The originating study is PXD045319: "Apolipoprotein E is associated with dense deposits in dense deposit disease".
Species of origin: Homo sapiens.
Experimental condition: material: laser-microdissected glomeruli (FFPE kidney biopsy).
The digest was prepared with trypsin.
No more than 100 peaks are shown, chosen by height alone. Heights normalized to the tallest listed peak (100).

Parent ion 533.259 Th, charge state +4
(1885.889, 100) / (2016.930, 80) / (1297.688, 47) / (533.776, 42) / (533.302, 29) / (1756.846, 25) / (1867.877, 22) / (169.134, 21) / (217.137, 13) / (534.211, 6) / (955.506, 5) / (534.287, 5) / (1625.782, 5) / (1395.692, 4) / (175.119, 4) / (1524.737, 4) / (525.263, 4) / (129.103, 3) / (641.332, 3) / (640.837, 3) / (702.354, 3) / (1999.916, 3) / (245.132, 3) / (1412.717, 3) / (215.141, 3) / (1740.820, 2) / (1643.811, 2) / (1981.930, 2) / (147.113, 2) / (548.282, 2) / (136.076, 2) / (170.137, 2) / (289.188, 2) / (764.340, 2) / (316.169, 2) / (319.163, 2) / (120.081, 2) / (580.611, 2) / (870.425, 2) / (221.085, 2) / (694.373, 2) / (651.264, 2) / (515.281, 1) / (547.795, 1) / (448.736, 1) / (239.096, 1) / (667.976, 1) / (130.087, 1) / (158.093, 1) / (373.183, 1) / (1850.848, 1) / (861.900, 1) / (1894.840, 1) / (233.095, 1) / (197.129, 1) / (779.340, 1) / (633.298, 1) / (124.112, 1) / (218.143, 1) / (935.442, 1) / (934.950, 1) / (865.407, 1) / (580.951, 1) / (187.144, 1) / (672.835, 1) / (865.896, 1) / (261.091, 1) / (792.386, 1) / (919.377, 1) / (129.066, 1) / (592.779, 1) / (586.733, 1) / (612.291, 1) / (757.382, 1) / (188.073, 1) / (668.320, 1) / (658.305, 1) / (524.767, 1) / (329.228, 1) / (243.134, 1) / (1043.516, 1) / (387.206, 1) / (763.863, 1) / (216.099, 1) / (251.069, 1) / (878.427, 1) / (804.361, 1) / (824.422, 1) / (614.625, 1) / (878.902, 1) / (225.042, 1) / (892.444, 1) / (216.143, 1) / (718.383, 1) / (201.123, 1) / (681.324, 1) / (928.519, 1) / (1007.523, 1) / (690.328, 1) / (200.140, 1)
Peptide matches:
#1 LMENTEDWRPRPGTGQSR [0.99]
Formula: C88H140N30O30S | Calculated monoisotopic mass: 2129.0072 Da | Matched intensity: 64% | Bond coverage: 10 of 17 | From protein: PDZ and LIM domain protein 7 (PDLIM7, Q9NR12) | Protein positions: 148-165 | Taxon: Homo sapiens | Precursor neutral mass: 2129.007 Da
Fragment ions: 175.119 -> y1+ | 548.282 -> y5+ | 702.354 -> y7+ | 955.506 -> y9+ | 1297.688 -> y11+ | 1412.717 -> y12+ | 1756.846 -> y15+ | 1885.889 -> y16+ | 2016.930 -> y17+ | 245.132 -> b2+ | 1740.820 -> b15+ | 158.093 -> y1-NH3+ | 373.183 -> y3-NH3+ | 547.795 -> y10-NH3++ | 640.837 -> y11-NH3++ | 1395.692 -> y12-NH3+ | 1524.737 -> y13-NH3+ | 1625.782 -> y14-NH3+ | 1867.877 -> y16-H2O+ | 1999.916 -> y17-NH3+ | 861.900 -> b15-H2O++ | 1850.848 -> b16-H2O+ | 217.137 -> a2+ | 216.099 -> internal NT | 233.095 -> internal ME-CO | 261.091 -> internal ME | 218.143 -> a2+ iso1